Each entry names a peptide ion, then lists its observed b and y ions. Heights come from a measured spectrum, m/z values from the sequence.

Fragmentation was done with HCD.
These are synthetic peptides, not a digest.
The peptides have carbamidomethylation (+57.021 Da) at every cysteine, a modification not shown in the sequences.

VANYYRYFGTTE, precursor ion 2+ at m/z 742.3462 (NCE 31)
1. 148.060:48% y(1)
2. 171.113:48% b(2)
3. 249.108:100% y(2)
4. 285.156:47% b(3)
5. 350.156:5% y(3)
6. 407.177:5% y(4)
7. 448.219:12% b(4)
8. 554.246:5% y(5)
9. 717.309:3% y(6)
10. 767.383:20% b(6)
11. 873.410:26% y(7)
12. 930.447:16% b(7)
13. 1036.473:62% y(8)
14. 1077.515:36% b(8)
15. 1134.537:29% b(9)
16. 1199.537:39% y(9)
17. 1235.584:34% b(10)
18. 1313.580:49% y(10)
19. 1336.632:6% b(11)
20. 1384.617:21% y(11)

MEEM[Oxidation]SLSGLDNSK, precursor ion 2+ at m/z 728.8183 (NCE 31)
1. 147.113:5% y(1)
2. 234.145:10% y(2)
3. 261.090:51% b(2)
4. 348.188:18% y(3)
5. 390.133:32% b(3)
6. 463.215:26% y(4)
7. 534.255:2% y(10)^2
8. 537.168:8% b(4)
9. 576.299:9% y(5)
10. 598.777:2% y(11)^2
11. 624.200:4% b(5)
12. 633.320:44% y(6)
13. 720.352:100% y(7)
14. 737.284:2% b(6)
15. 833.436:26% y(8)
16. 920.468:57% y(9)
17. 1067.504:16% y(10)
18. 1196.546:18% y(11)
19. 1325.589:5% y(12)

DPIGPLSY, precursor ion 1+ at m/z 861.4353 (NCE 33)
1. 182.081:8% y(1)
2. 213.087:27% b(2)
3. 269.113:44% y(2)
4. 326.171:25% b(3)
5. 382.197:12% y(3)
6. 383.193:74% b(4)
7. 479.250:100% y(4)
8. 480.245:13% b(5)
9. 536.271:80% y(5)
10. 593.329:53% b(6)
11. 680.361:35% b(7)

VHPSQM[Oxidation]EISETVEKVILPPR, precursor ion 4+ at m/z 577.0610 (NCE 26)
1. 175.119:4% y(1)
2. 237.135:16% b(2)
3. 272.172:1% y(2)
4. 275.143:2% b(5)^2
5. 348.660:12% b(6)^2
6. 369.224:28% y(3)
7. 413.182:22% b(7)^2
8. 469.724:6% b(8)^2
9. 482.309:16% y(4)
10. 513.240:3% b(9)^2
11. 525.837:2% y(9)^2
12. 549.278:14% b(5)
13. 576.361:16% y(10)^2
14. 586.322:4% y(15)^3
15. 595.393:11% y(5)
16. 640.882:14% y(11)^2
17. 646.340:3% b(17)^3
18. 684.398:100% y(12)^2
19. 690.370:12% y(18)^3
20. 694.461:5% y(6)
21. 696.313:6% b(6)
22. 740.940:29% y(13)^2
23. 805.462:15% y(14)^2
24. 822.556:3% y(7)
25. 825.356:26% b(7)
26. 855.922:10% b(15)^2
27. 878.979:1% y(15)^2
28. 912.464:5% b(16)^2
29. 938.440:4% b(8)
30. 951.599:2% y(8)

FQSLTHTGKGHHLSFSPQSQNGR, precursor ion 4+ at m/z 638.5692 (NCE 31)
1. 232.140:3% y(2)
2. 276.134:37% b(2)
3. 281.141:4% y(5)^2
4. 346.183:16% y(3)
5. 363.166:4% b(3)
6. 393.696:44% y(7)^2
7. 474.242:15% y(4)
8. 561.274:100% y(5)
9. 613.307:4% y(17)^3
10. 679.334:4% y(12)^2
11. 689.333:36% y(6)
12. 692.675:4% y(19)^3
13. 693.345:6% b(19)^3
14. 722.876:7% b(13)^2
15. 759.381:47% y(21)^3
16. 766.392:6% b(14)^2
17. 786.385:47% y(7)
18. 840.422:7% y(15)^2
19. 868.932:6% y(16)^2
20. 873.417:14% y(8)
21. 883.442:37% b(16)^2
22. 919.456:12% y(17)^2
23. 1107.518:22% y(10)
24. 1220.602:12% y(11)

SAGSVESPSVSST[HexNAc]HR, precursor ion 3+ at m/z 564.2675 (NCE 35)
1. 159.076:100% b(2)
2. 175.119:22% y(1)
3. 216.098:36% b(3)
4. 303.130:22% b(4)
5. 312.178:11% y(2)
6. 402.198:5% b(5)
7. 531.241:2% b(6)
8. 537.265:4% y(8)^2
9. 616.305:2% y(3)
10. 618.273:2% b(7)
11. 703.337:10% y(4)
12. 790.369:35% y(5)
13. 889.437:10% y(6)
14. 976.469:10% y(7)
15. 1073.522:47% y(8)
16. 1160.554:14% y(9)
17. 1289.597:5% y(10)

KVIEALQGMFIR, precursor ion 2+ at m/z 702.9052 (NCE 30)
1. 175.119:43% y(1)
2. 228.171:29% b(2)
3. 341.255:14% b(3)
4. 623.333:43% y(5)
5. 751.392:43% y(6)
6. 864.476:43% y(7)
7. 935.513:57% y(8)
8. 1064.556:71% y(9)
9. 1177.640:100% y(10)
10. 1276.708:29% y(11)

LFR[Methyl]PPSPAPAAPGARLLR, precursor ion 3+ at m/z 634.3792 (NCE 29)
1. 175.119:23% y(1)
2. 261.160:11% b(2)
3. 391.753:23% y(7)^2
4. 427.272:3% y(8)^2
5. 431.277:22% b(3)
6. 440.756:5% b(8)^2
7. 489.282:6% b(9)^2
8. 511.317:23% y(10)^2
9. 524.801:4% b(10)^2
10. 595.362:10% y(12)^2
11. 687.404:5% y(14)^2
12. 712.414:4% b(6)
13. 735.931:100% y(15)^2
14. 782.500:13% y(7)
15. 864.009:24% b(17)^2
16. 880.504:26% b(8)
17. 1021.627:5% y(10)
18. 1119.631:10% b(11)

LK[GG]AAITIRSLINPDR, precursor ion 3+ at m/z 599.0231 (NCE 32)
1. 175.119:9% y(1)
2. 356.229:3% b(2)
3. 387.199:1% y(3)
4. 427.266:2% b(3)
5. 501.242:1% y(4)
6. 542.317:5% y(9)^2
7. 592.841:6% y(10)^2
8. 614.326:1% y(5)
9. 649.383:7% y(11)^2
10. 684.902:23% y(12)^2
11. 720.420:100% y(13)^2
12. 814.442:2% y(7)
13. 841.489:18% y(14)^2

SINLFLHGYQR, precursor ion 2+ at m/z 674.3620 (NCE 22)
1. 175.119:10% y(1)
2. 201.123:10% b(2)
3. 303.178:5% y(2)
4. 315.166:40% b(3)
5. 428.250:28% b(4)
6. 460.741:7% y(7)^2
7. 466.241:7% y(3)
8. 517.283:11% y(8)^2
9. 523.262:51% y(4)
10. 574.304:100% y(9)^2
11. 575.319:19% b(5)
12. 630.846:3% y(10)^2
13. 660.321:79% y(5)
14. 688.403:12% b(6)
15. 773.405:64% y(6)
16. 825.462:28% b(7)
17. 882.483:7% b(8)
18. 920.474:63% y(7)
19. 1033.558:16% y(8)
20. 1045.547:4% b(9)
21. 1147.601:21% y(9)
22. 1173.605:9% b(10)

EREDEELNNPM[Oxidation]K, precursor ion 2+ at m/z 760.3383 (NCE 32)
1. 147.113:19% y(1)
2. 286.151:7% b(2)
3. 294.148:7% y(2)
4. 391.201:85% y(3)
5. 415.194:4% b(3)
6. 505.244:11% y(4)
7. 508.220:7% b(8)^2
8. 530.221:30% b(4)
9. 565.241:19% b(9)^2
10. 613.768:4% b(10)^2
11. 619.287:7% y(5)
12. 659.263:11% b(5)
13. 695.817:15% y(11)^2
14. 732.371:7% y(6)
15. 788.306:26% b(6)
16. 901.390:26% b(7)
17. 990.456:4% y(8)
18. 1015.433:37% b(8)
19. 1129.476:100% b(9)
20. 1373.564:4% b(11)